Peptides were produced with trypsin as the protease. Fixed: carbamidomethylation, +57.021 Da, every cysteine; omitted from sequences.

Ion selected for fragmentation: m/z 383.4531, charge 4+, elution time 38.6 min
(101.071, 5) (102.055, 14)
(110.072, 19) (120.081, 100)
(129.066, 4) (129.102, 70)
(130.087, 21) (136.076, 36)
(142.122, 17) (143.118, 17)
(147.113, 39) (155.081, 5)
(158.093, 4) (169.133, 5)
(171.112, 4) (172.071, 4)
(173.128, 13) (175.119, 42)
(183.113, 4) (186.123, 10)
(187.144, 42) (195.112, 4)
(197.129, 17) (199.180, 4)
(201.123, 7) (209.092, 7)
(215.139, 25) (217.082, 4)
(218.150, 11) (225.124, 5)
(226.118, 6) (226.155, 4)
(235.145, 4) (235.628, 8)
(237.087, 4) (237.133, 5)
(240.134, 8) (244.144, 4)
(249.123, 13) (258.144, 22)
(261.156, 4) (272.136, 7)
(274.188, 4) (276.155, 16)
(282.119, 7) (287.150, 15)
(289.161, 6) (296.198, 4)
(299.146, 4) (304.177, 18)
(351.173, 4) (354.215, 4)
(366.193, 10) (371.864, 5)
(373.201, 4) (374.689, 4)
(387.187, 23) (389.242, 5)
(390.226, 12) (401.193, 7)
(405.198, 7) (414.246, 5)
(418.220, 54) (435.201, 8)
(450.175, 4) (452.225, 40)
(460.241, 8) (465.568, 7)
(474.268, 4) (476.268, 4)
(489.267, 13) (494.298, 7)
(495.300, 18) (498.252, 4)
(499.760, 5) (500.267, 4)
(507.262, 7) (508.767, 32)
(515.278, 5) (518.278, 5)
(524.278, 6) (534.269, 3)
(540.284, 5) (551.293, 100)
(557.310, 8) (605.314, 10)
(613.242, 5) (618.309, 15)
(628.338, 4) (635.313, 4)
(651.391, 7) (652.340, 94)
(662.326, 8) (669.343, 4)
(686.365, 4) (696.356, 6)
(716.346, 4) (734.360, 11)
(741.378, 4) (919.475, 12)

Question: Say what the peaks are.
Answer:
y1 +K 147.113
y2 +E 276.155
y3 +E 405.198
y4 +L 518.278
y5 +S 605.314
y6 +E 734.360
y8 +GK 919.475
y8(2+) 460.241
y9(2+) +P 508.767
y10(3+) +P 371.864
b2 +FR 304.177
b3 +N 418.220
b6 +PPG 669.343
b9(2+) +KES 507.262
y1-H2O 129.102
y1-NH3 130.087
y2-H2O 258.144
y3-H2O 387.187
y4-H2O 500.267
y6-H2O 716.346
y9-H2O(2+) 499.760
b2-NH3 287.150
b3-NH3 401.193
a3 390.226
E immonium 102.055
F immonium 120.081

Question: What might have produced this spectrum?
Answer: FRNPPGKESLEEK
How sure: firm, 99%